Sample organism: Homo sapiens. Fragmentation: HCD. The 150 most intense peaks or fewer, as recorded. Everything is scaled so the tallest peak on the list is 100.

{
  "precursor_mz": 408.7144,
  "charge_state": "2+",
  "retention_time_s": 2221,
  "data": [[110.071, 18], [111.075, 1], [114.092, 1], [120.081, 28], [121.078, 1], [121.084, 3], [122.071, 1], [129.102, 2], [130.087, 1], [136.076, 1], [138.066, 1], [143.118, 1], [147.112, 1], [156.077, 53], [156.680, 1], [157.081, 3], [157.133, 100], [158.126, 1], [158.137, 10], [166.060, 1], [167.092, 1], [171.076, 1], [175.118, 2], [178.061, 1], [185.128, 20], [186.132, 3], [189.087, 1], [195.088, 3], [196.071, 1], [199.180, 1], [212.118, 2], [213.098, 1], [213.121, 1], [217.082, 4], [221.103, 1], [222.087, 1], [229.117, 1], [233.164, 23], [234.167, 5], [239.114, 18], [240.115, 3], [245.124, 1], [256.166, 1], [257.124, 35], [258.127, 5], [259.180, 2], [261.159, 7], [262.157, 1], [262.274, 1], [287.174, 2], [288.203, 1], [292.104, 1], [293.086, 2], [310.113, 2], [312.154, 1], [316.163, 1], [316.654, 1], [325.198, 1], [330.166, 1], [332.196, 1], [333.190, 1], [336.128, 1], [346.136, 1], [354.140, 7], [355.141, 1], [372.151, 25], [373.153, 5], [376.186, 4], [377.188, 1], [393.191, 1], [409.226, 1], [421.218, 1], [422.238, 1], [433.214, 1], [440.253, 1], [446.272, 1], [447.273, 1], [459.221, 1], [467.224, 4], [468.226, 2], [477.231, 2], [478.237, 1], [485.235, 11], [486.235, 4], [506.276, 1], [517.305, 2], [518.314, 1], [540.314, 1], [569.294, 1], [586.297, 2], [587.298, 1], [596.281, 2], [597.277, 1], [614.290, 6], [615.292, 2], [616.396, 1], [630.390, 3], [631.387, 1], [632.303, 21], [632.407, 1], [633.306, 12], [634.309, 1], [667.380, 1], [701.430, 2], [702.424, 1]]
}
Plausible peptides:
  AIFIDTH, 0.99
PTMs: none; Molecular formula: C38H57N9O11; Theoretical neutral mass: 815.4178 Da; Mass error: -4.3 ppm; Matched intensity: 88%; Bond coverage: 5 of 6; Order not shown by the fragments: A1-I2
Peaks accounted for: 156.077 = y1, 257.124 = y2, 372.151 = y3, 485.235 = y4, 632.303 = y5, 316.654 = y5^2+, 185.128 = b2, 332.196 = b3, 138.066 = y1-18, 239.114 = y2-18, 354.140 = y3-18, 467.224 = y4-18, 614.290 = y5-18, 157.133 = a2, 189.087 = int DT-28, 217.082 = int DT, 229.117 = int ID, 233.164 = int IF-28, 261.159 = int IF, 312.154 = int IDT-18, 330.166 = int IDT, 376.186 = int FID, 477.231 = int FIDT, 110.071 = imm. H, 120.081 = imm. F, 111.075 = imm. H M+1, 121.084 = imm. F M+1, 157.081 = y1 M+1, 158.137 = a2 M+1, 186.132 = b2 M+1, 234.167 = int IF-28 M+1, 240.115 = y2-18 M+1, 258.127 = y2 M+1, 355.141 = y3-18 M+1, 373.153 = y3 M+1, 377.188 = int FID M+1, 468.226 = y4-18 M+1, 486.235 = y4 M+1, 615.292 = y5-18 M+1, 633.306 = y5 M+1, 634.309 = y5 M+2